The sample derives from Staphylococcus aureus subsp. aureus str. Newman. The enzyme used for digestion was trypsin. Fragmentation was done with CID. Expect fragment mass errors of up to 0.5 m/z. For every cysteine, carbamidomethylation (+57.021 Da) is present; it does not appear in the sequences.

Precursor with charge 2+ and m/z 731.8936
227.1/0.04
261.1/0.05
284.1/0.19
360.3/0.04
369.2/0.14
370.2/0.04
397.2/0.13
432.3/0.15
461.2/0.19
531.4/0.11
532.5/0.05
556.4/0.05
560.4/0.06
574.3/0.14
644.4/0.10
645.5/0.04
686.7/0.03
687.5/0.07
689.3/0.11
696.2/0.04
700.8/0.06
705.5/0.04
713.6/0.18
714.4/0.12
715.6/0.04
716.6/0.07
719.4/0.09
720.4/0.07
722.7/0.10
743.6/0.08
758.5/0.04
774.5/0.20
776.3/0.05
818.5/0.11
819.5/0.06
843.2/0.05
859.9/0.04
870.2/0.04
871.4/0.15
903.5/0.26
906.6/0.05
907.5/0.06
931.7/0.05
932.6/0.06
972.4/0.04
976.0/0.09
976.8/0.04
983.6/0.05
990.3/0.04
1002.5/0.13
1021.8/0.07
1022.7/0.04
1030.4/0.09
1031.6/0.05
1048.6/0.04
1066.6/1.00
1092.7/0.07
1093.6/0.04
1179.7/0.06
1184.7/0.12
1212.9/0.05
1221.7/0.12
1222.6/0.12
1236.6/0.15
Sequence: (+26.02)-EAGIYESLLTVNK 90%
Calculated monoisotopic mass: 1461.7715 Da | Matched intensity: 55% | Backbone bonds with an ion: 10 of 12 | Organism: Staphylococcus aureus
Annotation: 1066.6 -> y9, 903.5 -> y8, 774.5 -> y7, 284.1 -> b3, 461.2 -> y4, 871.4 -> b8-H2O, 1236.6 -> y11, 574.3 -> y5, 369.2 -> a4, 1002.5 -> b9, 397.2 -> b4, 1184.7 -> b11-H2O, 689.3 -> b6, 722.7 -> p-H2O++, 687.5 -> y6, 560.4 -> b5, 1179.7 -> y10, 776.3 -> b7, 556.4 -> y5-H2O, 261.1 -> y2, 1048.6 -> y9-H2O, 227.1 -> b2, 360.3 -> y3